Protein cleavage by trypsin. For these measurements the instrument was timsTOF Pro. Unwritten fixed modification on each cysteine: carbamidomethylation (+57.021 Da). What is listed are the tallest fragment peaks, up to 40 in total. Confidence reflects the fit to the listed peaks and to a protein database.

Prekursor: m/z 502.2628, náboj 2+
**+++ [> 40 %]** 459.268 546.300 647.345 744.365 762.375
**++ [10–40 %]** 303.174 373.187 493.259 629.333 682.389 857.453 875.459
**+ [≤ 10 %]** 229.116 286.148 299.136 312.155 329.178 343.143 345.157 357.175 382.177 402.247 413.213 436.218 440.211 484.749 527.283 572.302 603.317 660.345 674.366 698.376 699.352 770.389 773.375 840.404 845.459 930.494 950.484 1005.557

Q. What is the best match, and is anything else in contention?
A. GALDTSGVAGR
Assignment confidence: 0.99
Next best: nothing close

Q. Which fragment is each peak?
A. 303.17 = y3, 402.25 = y4, 459.27 = y5, 546.30 = y6, 647.35 = y7, 762.38 = y8, 875.46 = y9, 357.18 = b4, 286.15 = y3-NH3, 629.33 = y7-H2O, 744.37 = y8-H2O, 857.45 = y9-H2O, 440.21 = b5-H2O, 493.26 = precursor-H2O(2+)

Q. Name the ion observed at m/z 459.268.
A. Ion y5 is the peak at m/z 459.268: the last 5 residues (GVAGR), charge 1+.

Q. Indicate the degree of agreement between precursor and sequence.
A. Calculated m/z: 502.2620; error: +1.6 ppm.